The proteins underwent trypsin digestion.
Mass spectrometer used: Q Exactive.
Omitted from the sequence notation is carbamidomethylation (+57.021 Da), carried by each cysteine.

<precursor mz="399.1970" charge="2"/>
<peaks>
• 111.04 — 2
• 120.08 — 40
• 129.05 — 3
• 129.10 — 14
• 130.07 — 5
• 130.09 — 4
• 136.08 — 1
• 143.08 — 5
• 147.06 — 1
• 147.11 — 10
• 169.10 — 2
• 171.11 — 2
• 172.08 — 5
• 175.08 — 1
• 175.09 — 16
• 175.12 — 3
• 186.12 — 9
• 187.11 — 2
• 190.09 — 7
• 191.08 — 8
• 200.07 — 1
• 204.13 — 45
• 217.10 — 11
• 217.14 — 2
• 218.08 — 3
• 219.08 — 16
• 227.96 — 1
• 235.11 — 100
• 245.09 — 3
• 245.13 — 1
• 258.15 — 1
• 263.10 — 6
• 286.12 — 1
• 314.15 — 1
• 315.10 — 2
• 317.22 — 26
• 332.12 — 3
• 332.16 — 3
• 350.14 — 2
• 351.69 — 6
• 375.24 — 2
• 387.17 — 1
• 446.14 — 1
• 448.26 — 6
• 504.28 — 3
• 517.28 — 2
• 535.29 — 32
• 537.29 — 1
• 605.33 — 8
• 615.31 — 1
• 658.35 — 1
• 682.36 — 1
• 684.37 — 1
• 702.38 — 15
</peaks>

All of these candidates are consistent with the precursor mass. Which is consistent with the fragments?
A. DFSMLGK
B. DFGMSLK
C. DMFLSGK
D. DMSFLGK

A

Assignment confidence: very strong, 99%
Peak identities:
120.08 → imm F
129.10 → y(1)-H2O
130.09 → y(1)-NH3
147.11 → y(1)
171.11 → internal-LG
186.12 → y(2)-H2O
187.11 → y(2)-NH3
191.08 → internal-SM-CO
204.13 → y(2)
217.14 → internal-ML-CO
219.08 → internal-SM
235.11 → a(2)
245.09 → b(2)-H2O
245.13 → internal-ML
263.10 → b(2)
314.15 → internal-SML-H2O
317.22 → y(3)
332.12 → b(3)-H2O
332.16 → internal-SML
350.14 → b(3)
448.26 → y(4)
517.28 → y(5)-H2O
535.29 → y(5)
682.36 → y(6)